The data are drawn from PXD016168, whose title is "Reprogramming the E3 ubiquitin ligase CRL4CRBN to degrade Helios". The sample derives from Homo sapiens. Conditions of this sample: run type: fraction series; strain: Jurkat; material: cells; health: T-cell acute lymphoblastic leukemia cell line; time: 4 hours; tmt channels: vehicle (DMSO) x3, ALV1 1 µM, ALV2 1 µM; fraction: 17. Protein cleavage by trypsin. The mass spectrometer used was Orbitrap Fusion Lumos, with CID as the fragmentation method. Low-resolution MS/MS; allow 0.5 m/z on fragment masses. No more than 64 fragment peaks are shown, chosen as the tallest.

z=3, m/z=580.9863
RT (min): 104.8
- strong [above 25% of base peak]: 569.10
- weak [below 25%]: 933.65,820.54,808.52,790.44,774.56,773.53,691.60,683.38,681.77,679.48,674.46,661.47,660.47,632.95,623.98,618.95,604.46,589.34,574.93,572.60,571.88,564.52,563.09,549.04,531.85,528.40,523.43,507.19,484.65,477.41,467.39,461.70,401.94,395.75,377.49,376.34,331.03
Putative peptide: [TMT6plex]-QVFSEIEDSTK[TMT6plex] [0.99]
Modified residues: a TMT 6/10/11-plex tag on the N-terminus and a TMT 6/10/11-plex tag on K11
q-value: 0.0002
Source protein: Breast cancer type 2 susceptibility protein (BRCA2, P51587)
Species: Homo sapiens
Residues whose order the peaks leave open: Q1-F3, S4-E5
Assignments: {"y8(2+)": 569.10, "b4-17 or b10-18(2+)": 674.46, "y1": 376.34, "b9(2+)": 632.95, "b6(2+)": 467.39, "y2": 477.41, "b5": 820.54, "b7(2+)": 531.85, "y3": 564.52, "y4": 679.48, "b6": 933.65, "y4-18": 661.47, "y5-18": 790.44, "b5-18(2+)": 401.94, "y5": 808.52, "y1 13C": 377.49}